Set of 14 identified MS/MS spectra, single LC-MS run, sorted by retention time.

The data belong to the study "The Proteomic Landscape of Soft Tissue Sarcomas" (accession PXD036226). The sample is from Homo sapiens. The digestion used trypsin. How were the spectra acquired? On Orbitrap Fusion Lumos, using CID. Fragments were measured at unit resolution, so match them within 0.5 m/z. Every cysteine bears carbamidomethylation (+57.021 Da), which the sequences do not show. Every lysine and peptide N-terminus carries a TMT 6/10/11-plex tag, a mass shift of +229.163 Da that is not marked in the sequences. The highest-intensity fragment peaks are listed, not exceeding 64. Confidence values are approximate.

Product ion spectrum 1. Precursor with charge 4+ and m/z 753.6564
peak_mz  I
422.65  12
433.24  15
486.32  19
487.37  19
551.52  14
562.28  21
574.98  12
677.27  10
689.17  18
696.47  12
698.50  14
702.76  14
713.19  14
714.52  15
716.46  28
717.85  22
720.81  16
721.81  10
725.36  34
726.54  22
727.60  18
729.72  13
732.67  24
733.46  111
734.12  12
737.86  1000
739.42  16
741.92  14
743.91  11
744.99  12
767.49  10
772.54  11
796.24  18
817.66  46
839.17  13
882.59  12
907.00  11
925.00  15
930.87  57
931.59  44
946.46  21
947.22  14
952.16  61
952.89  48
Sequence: KQEEQM[Oxidation]ETEQQNKDEGK
Assignment confidence: 90%
Backbone bonds with an ion: 1 of 16
Protein's organism: Homo sapiens
Peak labels:
mz,ion
562.28,y3

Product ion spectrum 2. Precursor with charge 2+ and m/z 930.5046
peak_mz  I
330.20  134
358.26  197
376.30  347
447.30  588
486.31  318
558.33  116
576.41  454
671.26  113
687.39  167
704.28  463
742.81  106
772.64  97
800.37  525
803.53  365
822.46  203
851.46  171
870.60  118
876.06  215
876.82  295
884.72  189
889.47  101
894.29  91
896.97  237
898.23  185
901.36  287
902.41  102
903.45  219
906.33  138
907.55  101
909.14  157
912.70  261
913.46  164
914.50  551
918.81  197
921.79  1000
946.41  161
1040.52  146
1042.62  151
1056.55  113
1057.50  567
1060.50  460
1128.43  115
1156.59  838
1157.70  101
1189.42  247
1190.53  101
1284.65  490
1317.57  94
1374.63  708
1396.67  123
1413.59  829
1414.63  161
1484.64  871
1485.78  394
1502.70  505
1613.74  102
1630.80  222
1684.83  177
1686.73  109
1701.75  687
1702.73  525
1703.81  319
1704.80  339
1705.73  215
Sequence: QQGQEEQVQEAK
Assignment confidence: 99%
Backbone bonds with an ion: 10 of 11
Protein's organism: Homo sapiens
Peak labels:
mz,ion
330.20,a1
358.26,b1
376.30,y1
447.30,y2
486.31,b2
558.33,y3-H2O
576.41,y3
671.26,b4
687.39,y4-NH3
704.28,y4
800.37,b5
803.53,y5
921.79,precursor-H2O²⁺
1040.52,b7-NH3
1042.62,y7-H2O
1057.50,b7
1060.50,y7
1156.59,b8
1157.70,b8 M+1
1189.42,y8
1190.53,y8 M+1
1284.65,b9
1317.57,y9
1374.63,y10
1396.67,b10-NH3
1413.59,b10
1414.63,b10 M+1
1484.64,b11
1485.78,b11 M+1
1502.70,y11

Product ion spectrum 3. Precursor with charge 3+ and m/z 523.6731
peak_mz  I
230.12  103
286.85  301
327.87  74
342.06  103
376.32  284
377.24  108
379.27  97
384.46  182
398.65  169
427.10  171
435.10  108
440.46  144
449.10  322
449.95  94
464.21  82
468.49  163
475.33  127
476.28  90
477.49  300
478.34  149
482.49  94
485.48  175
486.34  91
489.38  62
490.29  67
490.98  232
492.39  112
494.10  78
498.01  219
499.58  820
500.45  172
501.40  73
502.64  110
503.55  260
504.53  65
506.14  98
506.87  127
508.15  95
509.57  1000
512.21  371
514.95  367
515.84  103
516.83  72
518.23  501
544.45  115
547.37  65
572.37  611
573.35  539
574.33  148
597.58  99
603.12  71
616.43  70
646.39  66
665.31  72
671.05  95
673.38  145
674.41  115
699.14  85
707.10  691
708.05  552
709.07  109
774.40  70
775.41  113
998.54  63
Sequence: RAPQITTPVK
Assignment confidence: 99%
Backbone bonds with an ion: 5 of 9
Protein's organism: Homo sapiens
Peak labels:
mz,ion
286.85,y3²⁺
376.32,y1
449.10,b6²⁺
475.33,y2
490.29,b7-H2O²⁺
499.58,b7²⁺
572.37,y3
597.58,b9²⁺
665.31,b4-NH3
673.38,y4
774.40,y5
998.54,y7-NH3

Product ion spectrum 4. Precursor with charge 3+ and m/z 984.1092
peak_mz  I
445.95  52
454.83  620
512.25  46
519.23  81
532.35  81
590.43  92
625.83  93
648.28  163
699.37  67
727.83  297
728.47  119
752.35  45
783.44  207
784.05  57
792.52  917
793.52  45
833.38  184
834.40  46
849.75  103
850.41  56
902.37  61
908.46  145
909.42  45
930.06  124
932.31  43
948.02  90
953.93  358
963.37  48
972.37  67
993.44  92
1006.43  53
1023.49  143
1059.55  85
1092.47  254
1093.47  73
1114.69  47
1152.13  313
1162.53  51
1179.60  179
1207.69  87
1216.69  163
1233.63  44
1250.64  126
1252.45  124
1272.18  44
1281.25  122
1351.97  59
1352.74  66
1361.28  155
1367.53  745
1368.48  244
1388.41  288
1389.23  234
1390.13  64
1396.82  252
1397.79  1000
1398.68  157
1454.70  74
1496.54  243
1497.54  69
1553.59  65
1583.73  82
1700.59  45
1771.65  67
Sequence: CEEGQCVCDEGFAGVDCSEKR
Assignment confidence: 99%
Backbone bonds with an ion: 16 of 20
Protein's organism: Homo sapiens
Peak labels:
mz,ion
454.83,y5²⁺
512.25,y6²⁺
519.23,b2
532.35,y2
590.43,y8²⁺
625.83,y9²⁺
648.28,b3
699.37,y10²⁺
727.83,y11²⁺
783.44,y12-H2O²⁺
792.52,y12²⁺
833.38,b5
834.40,b5 M+1
849.75,y13²⁺
908.46,y5
909.42,y5 M+1
930.06,y14²⁺
993.44,b6
1006.43,y6-NH3
1023.49,y6
1059.55,y16²⁺
1092.47,b7
1093.47,b7 M+1
1114.69,y17-H2O²⁺
1152.13,y18²⁺
1162.53,y8-NH3
1179.60,y8
1207.69,y19-H2O²⁺
1216.69,y19²⁺
1233.63,y9-NH3
1250.64,y9
1252.45,b8
1272.18,y20-H2O²⁺
1281.25,y20²⁺
1367.53,b9
1368.48,b9 M+1
1388.41,b20²⁺
1397.79,y10
1398.68,y10 M+1
1454.70,y11
1496.54,b10
1497.54,b10 M+1
1553.59,b11
1583.73,y12
1700.59,b12
1771.65,b13

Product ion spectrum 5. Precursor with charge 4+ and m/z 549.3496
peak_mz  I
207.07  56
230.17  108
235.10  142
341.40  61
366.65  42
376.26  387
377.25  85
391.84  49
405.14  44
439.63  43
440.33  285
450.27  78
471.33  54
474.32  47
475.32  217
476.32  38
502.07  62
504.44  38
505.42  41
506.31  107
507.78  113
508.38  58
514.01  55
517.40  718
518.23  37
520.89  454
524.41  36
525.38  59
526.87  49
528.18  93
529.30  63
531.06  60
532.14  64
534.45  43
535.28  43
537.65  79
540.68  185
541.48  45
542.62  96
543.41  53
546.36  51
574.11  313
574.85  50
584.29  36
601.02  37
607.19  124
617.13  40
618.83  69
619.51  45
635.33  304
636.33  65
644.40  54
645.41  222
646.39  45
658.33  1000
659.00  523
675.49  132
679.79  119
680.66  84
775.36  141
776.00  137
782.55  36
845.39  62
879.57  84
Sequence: EFEPLLKPHVAVK
Assignment confidence: 99%
Backbone bonds with an ion: 9 of 12
Protein's organism: Homo sapiens
Peak labels:
mz,ion
376.26,y1
377.25,y1 M+1
440.33,y6²⁺
475.32,y2
476.32,y2 M+1
506.31,b2
517.40,b9³⁺
520.89,y10³⁺
546.36,y3
574.11,b11³⁺
635.33,b3
636.33,b3 M+1
645.41,y4
646.39,y4 M+1
658.33,b7²⁺
675.49,y8²⁺
775.36,b9²⁺
782.55,y5
845.39,b5
879.57,y6

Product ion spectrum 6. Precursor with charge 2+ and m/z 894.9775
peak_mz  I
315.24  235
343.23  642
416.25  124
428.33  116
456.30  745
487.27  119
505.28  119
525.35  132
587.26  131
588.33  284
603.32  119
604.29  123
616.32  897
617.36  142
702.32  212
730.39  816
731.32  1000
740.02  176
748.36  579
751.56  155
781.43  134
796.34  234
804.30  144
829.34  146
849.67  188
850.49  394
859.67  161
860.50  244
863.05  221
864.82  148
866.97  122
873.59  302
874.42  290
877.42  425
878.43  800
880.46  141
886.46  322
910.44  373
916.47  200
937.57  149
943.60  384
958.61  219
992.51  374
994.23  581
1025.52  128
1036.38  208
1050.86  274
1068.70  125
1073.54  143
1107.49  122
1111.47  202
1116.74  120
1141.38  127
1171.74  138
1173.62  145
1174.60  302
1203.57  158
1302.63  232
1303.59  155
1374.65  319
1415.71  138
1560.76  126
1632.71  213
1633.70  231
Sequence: WAEGAESLEVLAER
Assignment confidence: 90%
Backbone bonds with an ion: 8 of 13
Protein's organism: Homo sapiens
Peak labels:
mz,ion
416.25,b1
487.27,b2
587.26,y5
588.33,a3
616.32,b3
617.36,b3 M+1
829.34,y7
873.59,b6
916.47,y8
1073.54,b8
1116.74,y10
1173.62,y11
1302.63,y12
1303.59,y12 M+1

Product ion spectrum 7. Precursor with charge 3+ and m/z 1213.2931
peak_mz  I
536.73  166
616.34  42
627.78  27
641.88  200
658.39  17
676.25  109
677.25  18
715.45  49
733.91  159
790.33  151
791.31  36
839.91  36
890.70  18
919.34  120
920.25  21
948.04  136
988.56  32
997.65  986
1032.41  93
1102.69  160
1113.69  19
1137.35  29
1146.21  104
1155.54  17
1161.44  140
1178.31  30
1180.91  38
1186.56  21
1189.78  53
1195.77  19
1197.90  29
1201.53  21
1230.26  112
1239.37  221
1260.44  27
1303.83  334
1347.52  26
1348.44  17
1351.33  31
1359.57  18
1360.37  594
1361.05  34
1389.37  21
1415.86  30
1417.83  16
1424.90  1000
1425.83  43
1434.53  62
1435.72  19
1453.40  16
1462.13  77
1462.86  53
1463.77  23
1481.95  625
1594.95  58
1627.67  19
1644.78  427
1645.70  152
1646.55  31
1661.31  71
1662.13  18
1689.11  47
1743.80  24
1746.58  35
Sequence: SPSDVKPLPSPDTDVPLSSVEIENPETSDQ
Assignment confidence: 99%
Backbone bonds with an ion: 20 of 29
Protein's organism: Homo sapiens
Peak labels:
mz,ion
536.73,b6²⁺
616.34,b4
641.88,b8²⁺
676.25,y6
677.25,y6 M+1
715.45,b5
733.91,b10²⁺
790.33,y7
791.31,y7 M+1
839.91,b12²⁺
919.34,y8
920.25,y8 M+1
948.04,b14²⁺
988.56,b15-H2O²⁺
997.65,b15²⁺
1032.41,y9
1102.69,b17²⁺
1146.21,b18²⁺
1161.44,y10
1189.78,b19²⁺
1230.26,b20-H2O²⁺
1239.37,b20²⁺
1260.44,y11
1303.83,b21²⁺
1347.52,y12
1348.44,y12 M+1
1351.33,b22-H2O²⁺
1360.37,b22²⁺
1415.86,b23-H2O²⁺
1424.90,b23²⁺
1434.53,y13
1435.72,y13 M+1
1462.13,y25²⁺
1481.95,b24²⁺
1594.95,b26²⁺
1644.78,y15
1645.70,y15 M+1
1661.31,y29²⁺
1689.11,b28²⁺
1743.80,y16
1746.58,b29²⁺

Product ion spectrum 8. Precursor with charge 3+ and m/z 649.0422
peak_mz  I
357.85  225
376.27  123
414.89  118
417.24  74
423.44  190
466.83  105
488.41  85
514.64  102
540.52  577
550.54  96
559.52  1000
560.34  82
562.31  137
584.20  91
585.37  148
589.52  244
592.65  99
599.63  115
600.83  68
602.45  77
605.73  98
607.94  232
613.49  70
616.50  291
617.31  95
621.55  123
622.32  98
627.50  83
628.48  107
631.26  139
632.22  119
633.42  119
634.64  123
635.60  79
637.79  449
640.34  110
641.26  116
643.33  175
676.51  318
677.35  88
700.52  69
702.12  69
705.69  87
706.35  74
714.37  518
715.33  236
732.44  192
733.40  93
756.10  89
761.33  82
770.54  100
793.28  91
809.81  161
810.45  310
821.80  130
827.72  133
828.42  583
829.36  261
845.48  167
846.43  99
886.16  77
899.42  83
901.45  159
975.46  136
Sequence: ELLFLSNANPSLLER
Assignment confidence: 99%
Backbone bonds with an ion: 9 of 14
Protein's organism: Homo sapiens
Peak labels:
mz,ion
414.89,y7²⁺
417.24,y3
559.52,b8²⁺
585.37,b3
616.50,b9²⁺
617.31,y5
643.33,precursor-H2O³⁺
714.37,y6
715.33,y6 M+1
732.44,b4
733.40,b4 M+1
828.42,y7
829.36,y7 M+1
845.48,b5
846.43,b5 M+1
886.16,b14²⁺
899.42,y8

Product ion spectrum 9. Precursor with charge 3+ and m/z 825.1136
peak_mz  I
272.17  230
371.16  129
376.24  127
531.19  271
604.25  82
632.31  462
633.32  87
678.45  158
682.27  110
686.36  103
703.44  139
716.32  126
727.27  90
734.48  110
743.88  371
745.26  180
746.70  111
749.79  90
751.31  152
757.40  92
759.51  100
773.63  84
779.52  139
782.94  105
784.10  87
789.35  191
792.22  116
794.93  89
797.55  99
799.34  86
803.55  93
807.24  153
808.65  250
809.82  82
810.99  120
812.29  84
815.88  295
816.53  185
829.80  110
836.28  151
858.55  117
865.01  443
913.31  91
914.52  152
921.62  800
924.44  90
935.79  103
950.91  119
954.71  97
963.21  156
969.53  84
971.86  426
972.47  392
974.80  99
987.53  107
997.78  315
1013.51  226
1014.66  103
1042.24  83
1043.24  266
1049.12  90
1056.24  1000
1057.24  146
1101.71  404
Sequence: IEEDVVVTDSGIELLTCVPR
Assignment confidence: 99%
Backbone bonds with an ion: 10 of 19
Protein's organism: Homo sapiens
Peak labels:
mz,ion
272.17,y2
371.16,y3
531.19,y4
632.31,y5
633.32,y5 M+1
678.45,b11-H2O²⁺
716.32,b4
743.88,b12²⁺
745.26,y6
808.65,b13²⁺
858.55,y7
865.01,b14²⁺
914.52,b6
921.62,b15²⁺
969.53,y8-H2O
971.86,b16²⁺
987.53,y8
1013.51,b7
1014.66,b7 M+1
1101.71,b18²⁺

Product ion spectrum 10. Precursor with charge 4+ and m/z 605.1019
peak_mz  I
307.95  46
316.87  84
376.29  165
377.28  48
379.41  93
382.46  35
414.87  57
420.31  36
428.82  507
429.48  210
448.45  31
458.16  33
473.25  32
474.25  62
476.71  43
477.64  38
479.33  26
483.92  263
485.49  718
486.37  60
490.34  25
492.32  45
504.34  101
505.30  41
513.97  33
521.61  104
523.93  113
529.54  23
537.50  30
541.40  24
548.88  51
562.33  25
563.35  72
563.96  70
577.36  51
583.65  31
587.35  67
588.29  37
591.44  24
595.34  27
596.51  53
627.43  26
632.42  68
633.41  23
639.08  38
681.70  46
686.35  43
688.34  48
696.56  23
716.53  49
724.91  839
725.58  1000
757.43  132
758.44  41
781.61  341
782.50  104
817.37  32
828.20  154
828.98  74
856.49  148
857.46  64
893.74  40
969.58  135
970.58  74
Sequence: ISVNNVLPVFDNLMQQK
Assignment confidence: 99%
Backbone bonds with an ion: 7 of 16
Protein's organism: Homo sapiens
Peak labels:
mz,ion
316.87,y3²⁺
376.29,y1
377.28,y1 M+1
379.41,b5²⁺
428.82,b6²⁺
485.49,b7²⁺
504.34,y2
505.30,y2 M+1
632.42,y3
633.41,y3 M+1
724.91,y10²⁺
757.43,b5
758.44,b5 M+1
781.61,y11²⁺
828.20,b13²⁺
856.49,b6
857.46,b6 M+1
969.58,b7
970.58,b7 M+1

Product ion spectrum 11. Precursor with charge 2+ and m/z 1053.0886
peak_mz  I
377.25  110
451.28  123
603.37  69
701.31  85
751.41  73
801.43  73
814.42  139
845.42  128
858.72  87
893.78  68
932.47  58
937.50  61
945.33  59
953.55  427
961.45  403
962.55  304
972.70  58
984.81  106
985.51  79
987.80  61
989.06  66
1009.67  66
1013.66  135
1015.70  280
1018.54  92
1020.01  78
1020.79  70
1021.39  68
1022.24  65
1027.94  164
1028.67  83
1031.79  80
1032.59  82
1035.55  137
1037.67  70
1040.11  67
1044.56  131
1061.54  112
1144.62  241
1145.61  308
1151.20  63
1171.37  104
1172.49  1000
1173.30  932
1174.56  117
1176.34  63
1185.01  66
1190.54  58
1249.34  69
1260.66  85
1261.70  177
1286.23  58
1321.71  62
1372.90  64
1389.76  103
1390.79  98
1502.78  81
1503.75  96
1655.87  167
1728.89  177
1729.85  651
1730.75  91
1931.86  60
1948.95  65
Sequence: FPELESLVPNALDYIR
Assignment confidence: 90%
Backbone bonds with an ion: 7 of 15
Protein's organism: Homo sapiens
Peak labels:
mz,ion
377.25,b1
451.28,y3
603.37,b3
845.42,b5
932.47,b6
961.45,y8
962.55,y8 M+1
1144.62,b8
1260.66,y11
1389.76,y12
1390.79,y12 M+1
1502.78,y13
1728.89,y15

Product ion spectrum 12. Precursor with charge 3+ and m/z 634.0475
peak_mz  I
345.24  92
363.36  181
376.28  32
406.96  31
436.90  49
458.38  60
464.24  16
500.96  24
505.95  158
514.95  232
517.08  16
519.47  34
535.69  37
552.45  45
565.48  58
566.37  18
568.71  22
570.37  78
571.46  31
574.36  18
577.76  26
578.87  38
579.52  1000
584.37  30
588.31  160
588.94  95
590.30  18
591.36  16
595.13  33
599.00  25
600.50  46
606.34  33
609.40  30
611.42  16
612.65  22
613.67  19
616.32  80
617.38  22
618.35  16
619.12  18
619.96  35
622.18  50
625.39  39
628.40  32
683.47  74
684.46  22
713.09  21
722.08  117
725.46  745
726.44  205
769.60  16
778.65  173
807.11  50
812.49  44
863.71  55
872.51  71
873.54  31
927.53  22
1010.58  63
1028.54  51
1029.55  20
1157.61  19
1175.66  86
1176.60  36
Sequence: VAGLLEDTFPGLLGLR
Assignment confidence: 99%
Backbone bonds with an ion: 10 of 15
Protein's organism: Homo sapiens
Peak labels:
mz,ion
345.24,y3
363.36,y7²⁺
436.90,y8²⁺
458.38,y4
505.95,b8-H2O²⁺
514.95,b8²⁺
552.45,b4-H2O
570.37,b4
579.52,b9-H2O²⁺
588.31,b9²⁺
609.40,y11²⁺
628.40,y6
683.47,b5
684.46,b5 M+1
722.08,b12²⁺
725.46,y7
726.44,y7 M+1
778.65,b13²⁺
807.11,b14²⁺
812.49,b6
872.51,y8
873.54,y8 M+1
927.53,b7
1010.58,b8-H2O
1028.54,b8
1029.55,b8 M+1
1175.66,b9
1176.60,b9 M+1

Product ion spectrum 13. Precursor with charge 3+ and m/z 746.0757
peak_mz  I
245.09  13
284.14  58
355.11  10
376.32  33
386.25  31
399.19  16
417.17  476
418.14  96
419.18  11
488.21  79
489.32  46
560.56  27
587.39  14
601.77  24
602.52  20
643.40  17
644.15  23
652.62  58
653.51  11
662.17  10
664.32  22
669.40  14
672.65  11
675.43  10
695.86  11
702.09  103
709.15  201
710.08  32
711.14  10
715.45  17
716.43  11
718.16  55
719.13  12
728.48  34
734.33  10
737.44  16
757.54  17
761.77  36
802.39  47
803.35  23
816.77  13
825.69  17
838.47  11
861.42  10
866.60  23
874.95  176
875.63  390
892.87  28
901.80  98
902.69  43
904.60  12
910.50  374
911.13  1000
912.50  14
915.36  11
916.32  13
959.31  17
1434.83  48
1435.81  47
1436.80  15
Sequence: LLSTLFNTTTISQVAPGED
Assignment confidence: 90%
Backbone bonds with an ion: 4 of 18
Peak labels:
mz,ion
417.17,y4
418.14,y4 M+1
488.21,y5
601.77,b9-H2O²⁺
652.62,b10-H2O²⁺
709.15,b11-H2O²⁺
718.16,b11²⁺
761.77,b12²⁺
802.39,y8
803.35,y8 M+1
874.95,b14²⁺
901.80,b15-H2O²⁺
910.50,b15²⁺
1434.83,b11
1435.81,b11 M+1

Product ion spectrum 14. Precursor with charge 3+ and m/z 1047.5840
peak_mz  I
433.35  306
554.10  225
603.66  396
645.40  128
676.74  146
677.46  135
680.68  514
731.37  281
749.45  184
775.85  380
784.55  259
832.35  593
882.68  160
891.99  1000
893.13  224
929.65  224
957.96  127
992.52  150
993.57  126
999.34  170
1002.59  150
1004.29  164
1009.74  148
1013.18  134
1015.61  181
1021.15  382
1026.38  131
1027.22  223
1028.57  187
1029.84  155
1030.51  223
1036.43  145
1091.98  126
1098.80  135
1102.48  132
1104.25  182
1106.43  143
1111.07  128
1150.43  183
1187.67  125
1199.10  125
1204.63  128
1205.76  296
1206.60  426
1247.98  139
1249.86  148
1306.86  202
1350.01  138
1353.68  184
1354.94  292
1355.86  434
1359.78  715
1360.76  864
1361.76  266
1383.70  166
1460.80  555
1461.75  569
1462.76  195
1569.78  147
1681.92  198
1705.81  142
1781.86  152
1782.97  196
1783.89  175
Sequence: YVWAATAGGVFQSITPIEIDM[Oxidation]IVGK
Assignment confidence: 90%
Backbone bonds with an ion: 11 of 24
Protein's organism: Homo sapiens
Peak labels:
mz,ion
433.35,y2
645.40,y4
680.68,y10²⁺
731.37,b4-H2O or y11²⁺
749.45,b4
784.55,b13²⁺
832.35,b14-H2O²⁺
882.68,b15-H2O²⁺
992.52,b7
1002.59,y7-H2O
1106.43,b9
1111.07,y19²⁺
1187.67,b10-H2O or y21-H2O²⁺
1205.76,b10
1354.94,b23²⁺
1359.78,y10
1383.70,b24²⁺
1460.80,y11
1461.75,y11 M+1
1781.86,b15
1782.97,b15 M+1